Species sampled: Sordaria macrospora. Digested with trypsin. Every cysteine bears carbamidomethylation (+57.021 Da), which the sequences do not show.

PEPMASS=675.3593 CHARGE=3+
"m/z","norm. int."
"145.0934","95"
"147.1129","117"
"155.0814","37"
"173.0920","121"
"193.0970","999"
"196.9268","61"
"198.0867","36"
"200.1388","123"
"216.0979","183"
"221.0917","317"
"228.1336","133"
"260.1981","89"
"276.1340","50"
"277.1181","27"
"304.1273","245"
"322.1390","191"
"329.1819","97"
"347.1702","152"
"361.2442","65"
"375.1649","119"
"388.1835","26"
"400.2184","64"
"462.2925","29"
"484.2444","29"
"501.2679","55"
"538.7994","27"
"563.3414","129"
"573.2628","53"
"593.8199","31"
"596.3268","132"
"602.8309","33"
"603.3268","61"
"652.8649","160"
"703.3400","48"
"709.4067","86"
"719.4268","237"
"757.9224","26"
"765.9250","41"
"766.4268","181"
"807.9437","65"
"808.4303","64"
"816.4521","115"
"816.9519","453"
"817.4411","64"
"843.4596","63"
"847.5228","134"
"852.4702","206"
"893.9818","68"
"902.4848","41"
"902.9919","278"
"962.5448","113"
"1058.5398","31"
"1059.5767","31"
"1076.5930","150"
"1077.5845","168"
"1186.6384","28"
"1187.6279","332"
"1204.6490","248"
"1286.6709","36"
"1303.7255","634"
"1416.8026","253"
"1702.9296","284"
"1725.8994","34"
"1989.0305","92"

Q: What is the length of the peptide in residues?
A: Residues: 19.

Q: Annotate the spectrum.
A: 147.1129 = y1 +K; 260.1981 = y2 +L; 361.2442 = y3 +T; 462.2925 = y4 +T; 563.3414 = y5 +T; 719.4268 = y7 +GV; 847.5228 = y8 +K; 962.5448 = y9 +D; 1076.5930 = y10 +N; 538.7994 = y10^2; 1204.6490 = y11 +Q; 602.8309 = y11^2; 1303.7255 = y12 +V; 1416.8026 = y13 +I; 765.9250 = y14^2 +N; 816.4521 = y15^2 +T; 1702.9296 = y16 +A; 902.4848 = y17^2 +T; 221.0917 = b2 +GY; 322.1390 = b3 +T; 1059.5767 = y10-NH3; 1186.6384 = y11-H2O; 1187.6279 = y11-NH3; 593.8199 = y11-H2O^2; 807.9437 = y15-NH3^2; 843.4596 = y16-NH3^2; 893.9818 = y17-NH3^2; 304.1273 = b3-H2O; 375.1649 = b4-H2O; 703.3400 = b7-H2O; 193.0970 = a2; 155.0814 = int TA-H2O; 173.0920 = int TA; 198.0867 = int TN-H2O; 200.1388 = int NI-CO; 216.0979 = int TN; 228.1336 = int NI; 329.1819 = int TNI; 388.1835 = int TATN; 400.2184 = int ATNI

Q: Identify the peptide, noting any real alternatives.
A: GYTATNIVQNDKGVTTTLK, 0.99

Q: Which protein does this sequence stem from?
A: FAD-binding domain-containing protein (SMACR_02762, A0A8S8ZFP4), residues 128 to 146.

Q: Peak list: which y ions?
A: y1, y2, y3, y4, y5, y7, y8, y9, y10, y11, y12, y13, y14, y15, y16 and y17.